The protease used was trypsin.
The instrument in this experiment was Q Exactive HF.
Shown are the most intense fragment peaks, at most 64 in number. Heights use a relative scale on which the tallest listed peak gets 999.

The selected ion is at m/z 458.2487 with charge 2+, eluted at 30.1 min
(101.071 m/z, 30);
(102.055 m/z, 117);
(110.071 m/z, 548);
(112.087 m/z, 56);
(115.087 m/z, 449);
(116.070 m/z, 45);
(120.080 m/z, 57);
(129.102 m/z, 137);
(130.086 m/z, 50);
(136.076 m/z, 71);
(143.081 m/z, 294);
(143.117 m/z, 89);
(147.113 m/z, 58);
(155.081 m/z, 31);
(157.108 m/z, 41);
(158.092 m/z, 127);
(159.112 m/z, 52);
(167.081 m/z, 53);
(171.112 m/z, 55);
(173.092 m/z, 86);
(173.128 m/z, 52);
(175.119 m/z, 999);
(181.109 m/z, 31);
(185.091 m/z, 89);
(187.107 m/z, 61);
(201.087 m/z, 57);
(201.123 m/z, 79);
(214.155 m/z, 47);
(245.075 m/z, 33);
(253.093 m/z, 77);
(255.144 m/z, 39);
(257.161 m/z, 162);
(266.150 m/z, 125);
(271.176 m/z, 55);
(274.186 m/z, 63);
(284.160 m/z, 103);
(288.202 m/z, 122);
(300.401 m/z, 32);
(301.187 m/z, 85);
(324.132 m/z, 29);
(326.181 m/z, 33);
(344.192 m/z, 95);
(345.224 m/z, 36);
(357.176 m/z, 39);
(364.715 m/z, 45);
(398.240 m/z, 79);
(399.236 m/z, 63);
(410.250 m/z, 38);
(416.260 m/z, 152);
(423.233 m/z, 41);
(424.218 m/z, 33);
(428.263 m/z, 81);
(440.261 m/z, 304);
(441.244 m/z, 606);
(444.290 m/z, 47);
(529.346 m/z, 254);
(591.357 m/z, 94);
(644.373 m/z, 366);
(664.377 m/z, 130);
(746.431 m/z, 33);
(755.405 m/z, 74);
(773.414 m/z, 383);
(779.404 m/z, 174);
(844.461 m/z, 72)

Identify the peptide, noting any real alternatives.
AAEDLQLR
Posterior probability: 0.99

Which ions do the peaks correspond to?
| m/z | ion |
|---|---|
| 101.071 | Imm-Q |
| 102.055 | Imm-E |
| 112.087 | Imm-R-NH3 |
| 115.087 | a2 |
| 143.081 | b2 |
| 157.108 | y1-H2O |
| 158.092 | y1-NH3 |
| 173.092 | int AE-CO |
| 175.119 | y1 |
| 201.087 | int AE |
| 245.075 | int ED |
| 271.176 | y2-NH3 |
| 288.202 | y2 |
| 357.176 | int DLQ |
| 399.236 | y3-NH3 |
| 416.260 | y3 |
| 529.346 | y4 |
| 644.373 | y5 |
| 755.405 | y6-H2O |
| 773.414 | y6 |